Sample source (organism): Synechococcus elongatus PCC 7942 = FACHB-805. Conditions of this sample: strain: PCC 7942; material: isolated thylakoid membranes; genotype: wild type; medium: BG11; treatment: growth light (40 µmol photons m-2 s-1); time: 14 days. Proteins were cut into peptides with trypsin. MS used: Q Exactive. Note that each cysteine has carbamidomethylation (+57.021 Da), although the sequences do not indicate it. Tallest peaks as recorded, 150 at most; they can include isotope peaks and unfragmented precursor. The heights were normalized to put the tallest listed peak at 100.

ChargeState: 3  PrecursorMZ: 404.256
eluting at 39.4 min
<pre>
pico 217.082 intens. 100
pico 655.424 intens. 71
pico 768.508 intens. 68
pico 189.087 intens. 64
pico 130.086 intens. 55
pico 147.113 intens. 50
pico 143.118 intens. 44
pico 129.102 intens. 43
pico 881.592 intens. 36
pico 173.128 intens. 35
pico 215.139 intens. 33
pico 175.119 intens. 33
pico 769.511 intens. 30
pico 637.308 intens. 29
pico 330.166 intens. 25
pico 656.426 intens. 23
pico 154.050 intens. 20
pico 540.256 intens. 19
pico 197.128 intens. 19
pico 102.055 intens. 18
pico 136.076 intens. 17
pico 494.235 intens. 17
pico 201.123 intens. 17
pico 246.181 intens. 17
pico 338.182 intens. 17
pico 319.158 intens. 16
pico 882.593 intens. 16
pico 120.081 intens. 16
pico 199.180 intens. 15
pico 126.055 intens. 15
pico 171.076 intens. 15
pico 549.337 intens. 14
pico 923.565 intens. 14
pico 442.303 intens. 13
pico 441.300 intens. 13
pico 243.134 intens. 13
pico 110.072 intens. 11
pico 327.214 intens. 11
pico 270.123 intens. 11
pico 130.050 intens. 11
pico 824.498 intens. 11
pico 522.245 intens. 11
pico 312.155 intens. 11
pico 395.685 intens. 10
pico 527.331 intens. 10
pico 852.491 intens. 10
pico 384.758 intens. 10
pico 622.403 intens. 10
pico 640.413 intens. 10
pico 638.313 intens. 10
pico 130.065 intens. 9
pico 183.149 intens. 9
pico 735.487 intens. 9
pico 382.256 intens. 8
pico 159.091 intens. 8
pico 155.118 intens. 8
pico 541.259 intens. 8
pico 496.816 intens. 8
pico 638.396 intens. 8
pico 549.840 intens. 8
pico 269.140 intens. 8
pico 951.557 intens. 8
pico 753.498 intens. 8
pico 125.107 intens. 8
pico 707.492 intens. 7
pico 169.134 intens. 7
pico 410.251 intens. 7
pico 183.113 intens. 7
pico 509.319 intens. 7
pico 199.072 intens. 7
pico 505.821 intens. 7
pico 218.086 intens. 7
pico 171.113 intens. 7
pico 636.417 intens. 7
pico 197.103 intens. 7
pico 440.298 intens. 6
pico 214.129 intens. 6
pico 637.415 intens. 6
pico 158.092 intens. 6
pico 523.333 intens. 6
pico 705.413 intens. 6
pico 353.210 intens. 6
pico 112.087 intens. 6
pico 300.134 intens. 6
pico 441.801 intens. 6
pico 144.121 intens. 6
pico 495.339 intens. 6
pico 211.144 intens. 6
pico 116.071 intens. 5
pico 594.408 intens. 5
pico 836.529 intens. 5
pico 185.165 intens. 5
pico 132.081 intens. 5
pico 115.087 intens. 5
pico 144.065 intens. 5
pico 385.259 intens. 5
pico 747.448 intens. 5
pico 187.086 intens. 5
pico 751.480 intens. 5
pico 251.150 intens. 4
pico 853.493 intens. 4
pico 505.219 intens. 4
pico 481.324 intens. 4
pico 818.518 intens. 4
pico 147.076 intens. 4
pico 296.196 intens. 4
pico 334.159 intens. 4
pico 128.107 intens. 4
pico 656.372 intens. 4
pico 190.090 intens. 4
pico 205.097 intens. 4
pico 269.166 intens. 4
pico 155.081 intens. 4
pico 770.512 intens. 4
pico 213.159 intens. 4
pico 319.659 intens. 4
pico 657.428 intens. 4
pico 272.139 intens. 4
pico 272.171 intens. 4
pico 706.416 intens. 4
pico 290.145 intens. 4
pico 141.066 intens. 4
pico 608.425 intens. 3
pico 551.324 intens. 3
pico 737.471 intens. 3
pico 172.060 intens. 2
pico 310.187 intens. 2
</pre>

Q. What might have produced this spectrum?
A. LSELLGRPVVK (99%)

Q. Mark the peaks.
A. 655.424 = y(6), 768.508 = y(7), 130.086 = y(1)-17, 147.113 = y(1), 129.102 = y(1)-18, 881.592 = y(8), 173.128 = y(3)^2, 769.511 = y(7) iso1, 330.166 = b(3), 656.426 = y(6) iso1, 102.055 = E immonium, 201.123 = b(2), 246.181 = y(2), 882.593 = y(8) iso1, 549.337 = y(10)^2, 442.303 = y(4), 441.300 = y(8)^2, 327.214 = int LGR, 312.155 = b(3)-18, 384.758 = y(7)^2, 496.816 = y(9)-18^2, 638.396 = y(6)-17, 549.840 = y(10)^2 iso1, 410.251 = int GRPV, 183.113 = b(2)-18, 505.821 = y(9)^2, 440.298 = int LLGR, 112.087 = R-17 immonium, 441.801 = y(8)^2 iso1, 385.259 = y(7)^2 iso1, 751.480 = y(7)-17, 296.196 = int PVV, 770.512 = y(7) iso2, 657.428 = y(6) iso2

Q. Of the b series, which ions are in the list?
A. b2 and b3.

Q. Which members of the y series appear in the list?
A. y1, y2, y3, y4, y6, y7, y8, y9 and y10.